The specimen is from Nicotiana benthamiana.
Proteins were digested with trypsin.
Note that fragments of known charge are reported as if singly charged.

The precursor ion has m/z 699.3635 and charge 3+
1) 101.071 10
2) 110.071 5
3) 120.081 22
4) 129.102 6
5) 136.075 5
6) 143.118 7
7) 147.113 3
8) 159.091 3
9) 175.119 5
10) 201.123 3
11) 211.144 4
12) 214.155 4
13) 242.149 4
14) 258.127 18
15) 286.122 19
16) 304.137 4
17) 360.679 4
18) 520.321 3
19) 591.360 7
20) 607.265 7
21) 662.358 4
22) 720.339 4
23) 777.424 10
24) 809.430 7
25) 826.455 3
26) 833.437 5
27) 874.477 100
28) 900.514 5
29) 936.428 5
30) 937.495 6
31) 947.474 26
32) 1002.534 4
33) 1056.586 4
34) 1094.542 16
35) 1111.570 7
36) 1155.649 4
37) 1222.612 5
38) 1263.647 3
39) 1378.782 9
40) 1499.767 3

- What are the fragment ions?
  m/z 874.477: y8
m/z 947.474: b8
m/z 120.081: imm F
m/z 286.122: b2
m/z 258.127: a2
m/z 1094.542: b9
m/z 101.071: imm Q
m/z 777.424: y7
m/z 591.360: y5
m/z 607.265: b5
m/z 110.071: imm H
m/z 175.119: y1
m/z 1222.612: b10
m/z 833.437: b7
m/z 360.679: b6^2+
m/z 1002.534: y9
m/z 662.358: internal PSHILN
m/z 304.137: b5^2+
m/z 520.321: y4
m/z 1263.647: y11

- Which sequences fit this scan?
  [Delta:H(2)C(2)]-VC[Carbamidomethyl]PSHILNFQPGEAFVVR (0.85); else none of these (0.15)

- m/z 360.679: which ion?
  The ion b6^2+ gives the peak at m/z 360.679; it corresponds to the first 6 residues (VCPSHI), charge 2+.

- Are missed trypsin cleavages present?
  None were missed.

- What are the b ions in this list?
  b2, b5, b6, b7, b8, b9 and b10.

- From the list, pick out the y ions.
  y1, y4, y5, y7, y8, y9 and y11.